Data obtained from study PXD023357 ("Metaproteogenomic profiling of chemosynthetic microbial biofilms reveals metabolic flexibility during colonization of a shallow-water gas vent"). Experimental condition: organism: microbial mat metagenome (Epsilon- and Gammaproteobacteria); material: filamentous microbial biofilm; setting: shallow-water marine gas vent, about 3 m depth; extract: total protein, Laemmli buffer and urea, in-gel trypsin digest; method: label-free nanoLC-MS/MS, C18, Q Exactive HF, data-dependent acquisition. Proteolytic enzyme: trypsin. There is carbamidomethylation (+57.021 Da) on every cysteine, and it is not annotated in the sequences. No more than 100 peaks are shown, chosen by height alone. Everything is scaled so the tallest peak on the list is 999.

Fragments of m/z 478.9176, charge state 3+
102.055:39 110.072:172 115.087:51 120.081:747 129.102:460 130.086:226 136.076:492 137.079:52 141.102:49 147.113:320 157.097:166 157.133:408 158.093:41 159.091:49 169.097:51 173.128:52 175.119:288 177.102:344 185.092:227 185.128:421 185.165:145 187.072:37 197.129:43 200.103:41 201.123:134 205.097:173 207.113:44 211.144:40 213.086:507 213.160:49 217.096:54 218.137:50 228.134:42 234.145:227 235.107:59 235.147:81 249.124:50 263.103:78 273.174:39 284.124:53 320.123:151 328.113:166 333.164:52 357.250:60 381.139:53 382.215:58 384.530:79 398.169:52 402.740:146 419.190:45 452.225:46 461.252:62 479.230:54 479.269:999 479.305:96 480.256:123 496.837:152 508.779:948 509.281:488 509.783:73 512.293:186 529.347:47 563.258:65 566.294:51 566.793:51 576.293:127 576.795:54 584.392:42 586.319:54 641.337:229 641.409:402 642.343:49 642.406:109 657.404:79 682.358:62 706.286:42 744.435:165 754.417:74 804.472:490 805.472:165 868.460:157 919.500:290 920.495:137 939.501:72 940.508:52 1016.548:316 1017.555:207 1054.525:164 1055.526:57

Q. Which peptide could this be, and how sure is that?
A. VGFDPDYGARPLK - 99%

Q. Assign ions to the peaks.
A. y1 = 147.11 | y3 = 357.25 | y5 = 584.39 | y6 = 641.41 | y7 = 804.47 | y7++ = 402.74 | y8 = 919.50 | y9 = 1016.55 | y9++ = 508.78 | y10++ = 566.29 | b2 = 157.10 | b4 = 419.19 | y1-NH3 = 130.09 | a2 = 129.10 | int(GF-CO) = 177.10 | int(DP-CO) = 185.09 | int(GF) = 205.10 | int(PL) = 211.14 | int(DP) = 213.09 | int(FD-CO) = 235.11 | int(FD) = 263.10 | int(GFD) = 320.12 | int(DPD) = 328.11 | immonium F = 120.08 | immonium Y = 136.08 | immonium Y isotope = 137.08 | y9++ isotope = 509.28 | y9++ 2nd isotope = 509.78 | y10++ isotope = 566.79 | y6 isotope = 642.41 | y7 isotope = 805.47 | y8 isotope = 920.50 | y9 isotope = 1017.56

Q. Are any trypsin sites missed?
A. None present.

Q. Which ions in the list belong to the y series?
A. y1, y3, y5, y6, y7, y8, y9 and y10.

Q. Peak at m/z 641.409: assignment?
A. The signal at m/z 641.409 corresponds to y6, namely the last 6 residues (GARPLK), charge 1+.

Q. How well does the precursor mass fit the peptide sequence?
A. Calculated m/z: 478.9174; error: +0.5 ppm.